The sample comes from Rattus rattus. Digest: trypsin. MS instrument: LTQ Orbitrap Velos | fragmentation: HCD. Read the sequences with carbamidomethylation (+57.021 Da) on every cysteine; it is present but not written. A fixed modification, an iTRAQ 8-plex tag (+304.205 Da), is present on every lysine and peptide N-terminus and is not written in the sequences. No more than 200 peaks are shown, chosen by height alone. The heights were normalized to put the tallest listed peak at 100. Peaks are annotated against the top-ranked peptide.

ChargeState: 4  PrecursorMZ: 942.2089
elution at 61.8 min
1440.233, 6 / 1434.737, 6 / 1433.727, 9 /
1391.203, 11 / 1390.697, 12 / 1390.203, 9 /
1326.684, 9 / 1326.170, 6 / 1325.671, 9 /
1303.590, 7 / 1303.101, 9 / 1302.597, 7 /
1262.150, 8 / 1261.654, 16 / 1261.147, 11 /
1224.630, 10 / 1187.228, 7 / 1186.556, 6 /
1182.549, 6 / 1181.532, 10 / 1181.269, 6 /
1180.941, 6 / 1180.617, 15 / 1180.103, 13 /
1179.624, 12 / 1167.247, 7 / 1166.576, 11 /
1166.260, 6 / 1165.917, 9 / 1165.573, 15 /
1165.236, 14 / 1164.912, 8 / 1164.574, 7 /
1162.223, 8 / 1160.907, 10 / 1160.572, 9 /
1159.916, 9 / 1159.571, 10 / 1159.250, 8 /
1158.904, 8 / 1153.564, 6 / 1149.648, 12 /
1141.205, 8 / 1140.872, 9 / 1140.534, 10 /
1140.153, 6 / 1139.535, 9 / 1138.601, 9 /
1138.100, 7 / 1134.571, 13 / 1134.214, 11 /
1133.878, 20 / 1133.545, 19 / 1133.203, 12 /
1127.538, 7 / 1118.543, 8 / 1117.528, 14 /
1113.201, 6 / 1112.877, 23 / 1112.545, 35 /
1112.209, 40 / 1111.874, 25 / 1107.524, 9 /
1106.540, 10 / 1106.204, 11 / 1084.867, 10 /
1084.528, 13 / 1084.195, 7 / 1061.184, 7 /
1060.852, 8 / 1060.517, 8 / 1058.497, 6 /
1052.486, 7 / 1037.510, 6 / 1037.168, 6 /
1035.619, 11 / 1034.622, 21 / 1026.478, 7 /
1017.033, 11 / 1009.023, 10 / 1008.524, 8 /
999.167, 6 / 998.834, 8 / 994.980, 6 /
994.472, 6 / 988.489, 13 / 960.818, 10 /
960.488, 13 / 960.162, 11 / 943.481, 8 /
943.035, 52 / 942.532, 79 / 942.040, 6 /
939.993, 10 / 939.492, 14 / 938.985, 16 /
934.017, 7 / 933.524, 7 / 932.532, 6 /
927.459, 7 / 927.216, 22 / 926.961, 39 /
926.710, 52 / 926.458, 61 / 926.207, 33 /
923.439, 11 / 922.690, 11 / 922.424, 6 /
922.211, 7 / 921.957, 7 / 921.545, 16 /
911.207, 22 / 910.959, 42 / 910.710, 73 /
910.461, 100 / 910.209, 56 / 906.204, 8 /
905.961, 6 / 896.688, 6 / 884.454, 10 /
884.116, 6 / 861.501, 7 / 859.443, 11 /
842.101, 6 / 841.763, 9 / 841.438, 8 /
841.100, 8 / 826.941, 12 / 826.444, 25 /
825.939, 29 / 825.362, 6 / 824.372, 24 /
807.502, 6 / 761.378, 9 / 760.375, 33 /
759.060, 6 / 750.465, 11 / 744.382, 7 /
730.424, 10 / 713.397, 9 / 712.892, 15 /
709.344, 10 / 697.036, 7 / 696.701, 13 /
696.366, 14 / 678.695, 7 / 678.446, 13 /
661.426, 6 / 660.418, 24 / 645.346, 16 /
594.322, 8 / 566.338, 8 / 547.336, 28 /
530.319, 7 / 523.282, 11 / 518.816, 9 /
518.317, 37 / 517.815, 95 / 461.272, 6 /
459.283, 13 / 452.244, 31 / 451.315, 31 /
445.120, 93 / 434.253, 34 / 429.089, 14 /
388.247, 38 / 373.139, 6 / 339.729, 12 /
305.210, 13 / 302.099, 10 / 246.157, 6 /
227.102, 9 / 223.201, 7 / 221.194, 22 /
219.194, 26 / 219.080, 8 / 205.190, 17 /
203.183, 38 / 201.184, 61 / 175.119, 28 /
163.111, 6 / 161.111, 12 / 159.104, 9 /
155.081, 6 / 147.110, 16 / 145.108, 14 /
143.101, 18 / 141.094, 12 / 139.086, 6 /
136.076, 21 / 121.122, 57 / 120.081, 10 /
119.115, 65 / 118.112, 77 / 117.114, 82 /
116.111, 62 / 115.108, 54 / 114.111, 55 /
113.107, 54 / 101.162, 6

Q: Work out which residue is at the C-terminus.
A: Arginine, R.

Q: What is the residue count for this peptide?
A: Its length is 26 residues.

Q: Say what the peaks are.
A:
175.119 → y1
246.157 → y2
678.446 → y3
339.729 → y3 2+
807.502 → y4
921.545 → y5
461.272 → y5 2+
1034.622 → y6
517.815 → y6 2+
1149.648 → y7
712.892 → y9 2+
825.939 → y11 2+
938.985 → y13 2+
1017.033 → y14 2+
1138.100 → y16 2+
759.060 → y16 3+
452.244 → b1
523.282 → b2
594.322 → b3
709.344 → b4
824.372 → b5
923.439 → b6
1052.486 → b7
1181.532 → b8
1008.524 → y14-NH3 2+
459.283 → b2-CH4SO
530.319 → b3-CH4SO
645.346 → b4-CH4SO
760.375 → b5-CH4SO
859.443 → b6-CH4SO
988.489 → b7-CH4SO
1117.528 → b8-CH4SO
926.207 → precursor-CH4SO 4+
302.099 → int(ADD)
373.139 → int(AADD)
136.076 → imm(Y)
305.210 → cleaved tag
113.107 → tag reporter
114.111 → tag reporter
115.108 → tag reporter
116.111 → tag reporter
117.114 → tag reporter
118.112 → tag reporter
119.115 → tag reporter
121.122 → tag reporter
518.317 → y6 2+ isotope
518.816 → y6 2+ 2nd isotope
713.397 → y9 2+ isotope
761.378 → b5-CH4SO isotope
825.362 → b5 isotope
826.444 → y11 2+ isotope
826.941 → y11 2+ 2nd isotope
926.458 → precursor-CH4SO 4+ isotope
926.710 → precursor-CH4SO 4+ 2nd isotope
926.961 → precursor-CH4SO 4+ 3rd isotope
939.492 → y13 2+ isotope
939.993 → y13 2+ 2nd isotope
1009.023 → y14-NH3 2+ isotope
1035.619 → y6 isotope
1118.543 → b8-CH4SO isotope
1138.601 → y16 2+ isotope
1182.549 → b8 isotope

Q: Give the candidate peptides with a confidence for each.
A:
* M[Oxidation]AADDVEEYM[Oxidation]IERPEPEFQDLNEKAR (confidence 99%)

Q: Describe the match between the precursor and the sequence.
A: Theoretical m/z 942.2104; mass error -1.5 ppm.